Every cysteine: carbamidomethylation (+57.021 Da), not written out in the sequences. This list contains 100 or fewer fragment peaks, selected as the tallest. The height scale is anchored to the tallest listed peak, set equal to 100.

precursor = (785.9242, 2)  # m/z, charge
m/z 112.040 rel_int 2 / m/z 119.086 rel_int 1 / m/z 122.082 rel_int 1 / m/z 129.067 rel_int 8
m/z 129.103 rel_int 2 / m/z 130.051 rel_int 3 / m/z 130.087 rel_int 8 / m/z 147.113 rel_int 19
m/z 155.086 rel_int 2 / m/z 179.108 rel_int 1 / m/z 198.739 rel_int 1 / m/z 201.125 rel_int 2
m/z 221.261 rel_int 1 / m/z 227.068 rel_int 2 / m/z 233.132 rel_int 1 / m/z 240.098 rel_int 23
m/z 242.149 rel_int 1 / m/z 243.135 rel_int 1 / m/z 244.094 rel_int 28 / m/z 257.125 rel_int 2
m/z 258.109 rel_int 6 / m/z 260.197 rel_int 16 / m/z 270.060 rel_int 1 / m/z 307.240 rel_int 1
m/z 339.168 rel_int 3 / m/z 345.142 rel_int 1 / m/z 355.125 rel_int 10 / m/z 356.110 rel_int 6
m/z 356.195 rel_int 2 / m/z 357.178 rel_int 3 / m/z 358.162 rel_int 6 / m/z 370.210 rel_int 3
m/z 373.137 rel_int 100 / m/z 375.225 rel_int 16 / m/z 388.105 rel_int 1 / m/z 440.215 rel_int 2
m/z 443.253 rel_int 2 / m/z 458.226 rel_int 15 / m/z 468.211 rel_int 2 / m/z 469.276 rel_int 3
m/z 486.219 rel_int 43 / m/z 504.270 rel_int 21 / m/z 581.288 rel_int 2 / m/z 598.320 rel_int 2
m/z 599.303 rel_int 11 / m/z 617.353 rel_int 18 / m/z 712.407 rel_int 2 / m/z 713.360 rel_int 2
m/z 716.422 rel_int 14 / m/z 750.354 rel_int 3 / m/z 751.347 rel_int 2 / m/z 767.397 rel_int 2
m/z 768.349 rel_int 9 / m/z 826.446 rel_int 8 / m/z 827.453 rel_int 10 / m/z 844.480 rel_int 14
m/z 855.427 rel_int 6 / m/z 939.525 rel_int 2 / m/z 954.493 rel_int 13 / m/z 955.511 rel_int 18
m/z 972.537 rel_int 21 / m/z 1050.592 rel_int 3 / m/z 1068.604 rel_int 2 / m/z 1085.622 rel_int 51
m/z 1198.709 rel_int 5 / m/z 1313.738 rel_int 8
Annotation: 147.11 is y1, 260.20 is y2, 375.23 is y3, 504.27 is y4, 617.35 is y5, 716.42 is y6, 844.48 is y7, 972.54 is y8, 1085.62 is y9, 1198.71 is y10, 1313.74 is y11, 130.05 is b1, 258.11 is b2, 373.14 is b3, 486.22 is b4, 599.30 is b5, 855.43 is b7, 954.49 is b8, 129.10 is y1-18, 130.09 is y1-17, 827.45 is y7-17, 955.51 is y8-17, 1068.60 is y9-17, 240.10 is b2-18, 355.13 is b3-18, 356.11 is b3-17, 468.21 is b4-18, 345.14 is a3, 458.23 is a4, 242.15 is LQ internal, 243.14 is LE internal, 244.09 is QD internal, 257.13 is QQ internal, 356.20 is QQV internal, 357.18 is QDI internal, 358.16 is LED internal, 370.21 is LQQ internal, 469.28 is LQQV internal
Candidate peptides:
#1 [Acetyl]-SQDILQQVLEDIK: 0.99
Mods: acetylation on the N-terminus
Intensity explained: 88%
Bond coverage: 12 of 12
Protein match: Protein FAM200C (FAM200C, Q8IZ13)
Protein positions: 154-166
Precursor neutral mass: 1569.834 Da

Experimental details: Sample origin: Homo sapiens. Fragmentation type: HCD.